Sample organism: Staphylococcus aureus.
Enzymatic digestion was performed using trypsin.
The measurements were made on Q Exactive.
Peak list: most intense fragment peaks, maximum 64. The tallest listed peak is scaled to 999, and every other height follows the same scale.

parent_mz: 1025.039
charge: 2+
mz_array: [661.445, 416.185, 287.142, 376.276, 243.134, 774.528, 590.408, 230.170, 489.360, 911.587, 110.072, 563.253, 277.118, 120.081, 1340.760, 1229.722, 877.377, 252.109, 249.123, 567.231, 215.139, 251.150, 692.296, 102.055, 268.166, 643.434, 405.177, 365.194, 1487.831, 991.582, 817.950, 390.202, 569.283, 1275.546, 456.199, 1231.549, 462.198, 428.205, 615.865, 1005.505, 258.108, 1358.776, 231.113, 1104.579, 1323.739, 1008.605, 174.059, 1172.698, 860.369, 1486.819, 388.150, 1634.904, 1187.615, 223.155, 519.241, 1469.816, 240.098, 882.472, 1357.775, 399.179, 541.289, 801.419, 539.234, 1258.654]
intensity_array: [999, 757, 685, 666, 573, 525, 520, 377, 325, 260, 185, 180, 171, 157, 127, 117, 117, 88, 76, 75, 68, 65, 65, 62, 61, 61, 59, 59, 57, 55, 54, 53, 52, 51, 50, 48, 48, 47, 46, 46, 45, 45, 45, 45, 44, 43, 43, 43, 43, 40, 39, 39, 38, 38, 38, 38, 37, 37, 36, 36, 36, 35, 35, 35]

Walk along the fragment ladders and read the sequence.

Given a precursor m/z of 1025.039 and a charge of 2+, the neutral mass equals 2048.063 Da.

y ions read from the C-terminal end; the starting point is water plus a proton (19.018):
y1 376.276: +357.258 = K(+229.16)
y2 489.360: +113.084 = L/I
y3 590.408: +101.048 = T
y4 661.445: +71.037 = A
y5 774.528: +113.083 = L/I
y6 911.587: +137.059 = H
y8 1172.698: +261.111 = a gap that fits F + N (order open)
y9 1229.722: +57.024 = G
y10 1357.775: +128.053 = Q
y11 1486.819: +129.044 = E
Subtract the last y ion from the whole peptide (MH+): 562.25 = a gap that this step does not resolve

Take a proton (1.007) as the start and read the b series from the N-terminus:
b1 174.059: +173.052 = M with the terminal +42.01
b2 287.142: +113.083 = L/I
b3 416.185: +129.043 = E
b4 563.253: +147.068 = F
b5 692.296: +129.043 = E
b7 877.377: +185.081 = a gap that fits A + N, or G + Q (order open)
b 1275.546: +398.169 = a gap that this step does not resolve

So far the sequence reads [Acetyl]-MLEFEQG[gap 261.111]HLATLK[TMT6plex], with masses in place of the unread parts. L is written for L/I.

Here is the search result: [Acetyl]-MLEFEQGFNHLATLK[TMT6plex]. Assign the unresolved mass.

FN accounts for the 261.111 gap (calc. 261.111).
The peptide's calculated mass is 2048.060 Da.

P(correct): 0.99
Peaks accounted for:
376.276	y1
489.360	y2
590.408	y3
661.445	y4
774.528	y5
911.587	y6
1172.698	y8
1229.722	y9
1357.775	y10
1486.819	y11
174.059	b1
287.142	b2
416.185	b3
563.253	b4
692.296	b5
877.377	b7
1275.546	b10
643.434	y4-18
1008.605	y7-17
1340.760	y10-17
215.139	internal-TL
223.155	internal-HL-28
240.098	internal-EQ-18
243.134	internal-LE
249.123	internal-EF-28
251.150	internal-HL
252.109	internal-NH
258.108	internal-EQ
277.118	internal-EF
365.194	internal-NHL
390.202	internal-LEF
399.179	internal-FNH
405.177	internal-FEQ
456.199	internal-GFNH
462.198	internal-FEQG
519.241	internal-LEFE
102.055	immonium E
110.072	immonium H
120.081	immonium F
230.170	cleaved tag
1358.776	y10 M+1
1487.831	y11 M+1